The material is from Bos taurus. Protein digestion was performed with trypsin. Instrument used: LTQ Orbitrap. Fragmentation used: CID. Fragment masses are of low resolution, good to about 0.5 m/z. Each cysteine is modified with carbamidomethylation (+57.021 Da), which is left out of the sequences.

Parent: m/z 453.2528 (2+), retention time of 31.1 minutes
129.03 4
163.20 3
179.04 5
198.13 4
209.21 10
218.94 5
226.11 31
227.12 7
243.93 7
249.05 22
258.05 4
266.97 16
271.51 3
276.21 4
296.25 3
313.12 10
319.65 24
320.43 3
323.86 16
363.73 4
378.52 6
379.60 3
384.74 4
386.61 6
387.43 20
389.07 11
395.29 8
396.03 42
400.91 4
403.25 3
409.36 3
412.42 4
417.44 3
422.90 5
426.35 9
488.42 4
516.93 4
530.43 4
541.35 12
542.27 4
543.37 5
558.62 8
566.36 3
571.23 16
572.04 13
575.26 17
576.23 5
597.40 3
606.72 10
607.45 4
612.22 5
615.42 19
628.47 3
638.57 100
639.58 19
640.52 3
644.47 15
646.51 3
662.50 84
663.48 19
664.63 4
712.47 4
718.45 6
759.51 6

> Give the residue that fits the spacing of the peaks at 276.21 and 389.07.
The distance between the peaks is 112.86, which fits the residue mass of leucine or isoleucine (L/I), 113.08.

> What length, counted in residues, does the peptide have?
It has 8 residues.

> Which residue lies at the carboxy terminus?
Lysine, written K.

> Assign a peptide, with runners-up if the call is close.
DKSSVLEK, very strong, 99%

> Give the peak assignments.
276.21 y2, 389.07 y3, 575.26 y5, 662.50 y6, 396.03 y7++, 243.93 b2, 129.03 y1-H2O, 258.05 y2-H2O, 226.11 b2-H2O, 313.12 b3-H2O, 612.22 b6-H2O, 576.23 y5 13C, 663.48 y6 13C

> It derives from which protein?
Protein HP-20 homolog (Q2KIT0), residues 134 to 141.